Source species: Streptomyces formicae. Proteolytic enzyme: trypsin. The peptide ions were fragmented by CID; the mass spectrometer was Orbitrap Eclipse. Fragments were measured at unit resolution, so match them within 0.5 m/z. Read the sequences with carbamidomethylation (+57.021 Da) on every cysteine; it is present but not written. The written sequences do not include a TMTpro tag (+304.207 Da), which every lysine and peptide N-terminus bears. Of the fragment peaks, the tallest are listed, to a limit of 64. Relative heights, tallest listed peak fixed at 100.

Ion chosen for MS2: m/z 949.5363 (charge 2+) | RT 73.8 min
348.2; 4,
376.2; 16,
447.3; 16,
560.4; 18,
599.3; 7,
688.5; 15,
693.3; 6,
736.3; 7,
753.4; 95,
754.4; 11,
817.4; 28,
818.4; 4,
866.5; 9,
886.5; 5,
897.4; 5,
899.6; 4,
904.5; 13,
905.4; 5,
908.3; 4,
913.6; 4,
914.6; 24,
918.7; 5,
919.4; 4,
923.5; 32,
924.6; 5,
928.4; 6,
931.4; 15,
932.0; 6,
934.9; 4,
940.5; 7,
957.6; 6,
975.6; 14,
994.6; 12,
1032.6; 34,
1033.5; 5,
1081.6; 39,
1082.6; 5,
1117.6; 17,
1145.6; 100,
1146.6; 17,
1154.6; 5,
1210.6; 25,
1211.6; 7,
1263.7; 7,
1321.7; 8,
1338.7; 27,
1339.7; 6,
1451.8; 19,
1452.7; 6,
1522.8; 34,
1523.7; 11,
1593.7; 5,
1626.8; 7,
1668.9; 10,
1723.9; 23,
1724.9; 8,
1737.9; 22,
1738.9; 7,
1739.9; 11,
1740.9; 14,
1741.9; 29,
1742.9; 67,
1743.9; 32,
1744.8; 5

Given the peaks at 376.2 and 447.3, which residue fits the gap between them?
The two peaks differ by 71.1; this matches alanine (A), residue mass 71.0.

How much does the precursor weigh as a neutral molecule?
From (m/z − 1.00728) × 2 we get 1897.058 Da.

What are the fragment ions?
y5 (599.3), y7 (753.4), y8 (866.5), y9 (923.5), y10 (994.6), y11 (1081.6), y12 (1210.6), y13 (1338.7), y14 (1451.8), y15 (1522.8), b1 (376.2), b2 (447.3), b3 (560.4), b4 (688.5), b5 (817.4), b6 (904.5), b7 (975.6), b8 (1032.6), b9 (1145.6), b15 (1723.9), y7-NH3 (736.3), y13-NH3 (1321.7), b6-H2O (886.5), b7-H2O (957.6), a1 (348.2), a9 (1117.6), p-H2O++ (940.5), y7 13C (754.4), b5 13C (818.4), b6 13C (905.4), y9 13C (924.6), b8 13C (1033.5), y11 13C (1082.6), b9 13C (1146.6), y12 13C (1211.6), y13 13C (1339.7), y14 13C (1452.7), y15 13C (1523.7), b15 13C (1724.9)

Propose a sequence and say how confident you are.
AALQESAGLPGPLVDR (99%)

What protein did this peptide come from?
Aldehyde dehydrogenase (KY5_6966c, A0A291QKI1), residues 90 to 105.

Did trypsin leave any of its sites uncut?
It has none.

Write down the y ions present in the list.
y5, y7, y8, y9, y10, y11, y12, y13, y14 and y15.

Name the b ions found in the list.
b1, b2, b3, b4, b5, b6, b7, b8, b9 and b15.